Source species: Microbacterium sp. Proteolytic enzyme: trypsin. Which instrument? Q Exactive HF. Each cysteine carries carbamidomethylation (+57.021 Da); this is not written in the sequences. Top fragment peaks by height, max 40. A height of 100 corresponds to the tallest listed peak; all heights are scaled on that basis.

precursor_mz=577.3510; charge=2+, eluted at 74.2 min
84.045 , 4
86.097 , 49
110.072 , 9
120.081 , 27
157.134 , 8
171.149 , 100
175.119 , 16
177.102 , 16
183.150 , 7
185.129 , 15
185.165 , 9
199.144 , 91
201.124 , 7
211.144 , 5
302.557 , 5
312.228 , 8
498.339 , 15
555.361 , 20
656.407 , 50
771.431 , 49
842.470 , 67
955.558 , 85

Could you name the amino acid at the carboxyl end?
It is arginine (R).

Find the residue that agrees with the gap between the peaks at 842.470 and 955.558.
The gap equals 113.088 and corresponds to leucine or isoleucine (L/I), which has a residue mass of 113.084.

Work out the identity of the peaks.
175.119 = y1, 498.339 = y4, 555.361 = y5, 656.407 = y6, 771.431 = y7, 842.470 = y8, 955.558 = y9, 199.144 = b2, 312.228 = b3, 171.149 = a2, 157.134 = int. LA-CO, 183.150 = int. PL-CO, 185.129 = int. LA, 211.144 = int. PL, 86.097 = imm. L/I

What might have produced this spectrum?
VVLADTGPLLR
Est. probability: 99%

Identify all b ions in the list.
b2 and b3.

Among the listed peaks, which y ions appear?
y1, y4, y5, y6, y7, y8 and y9.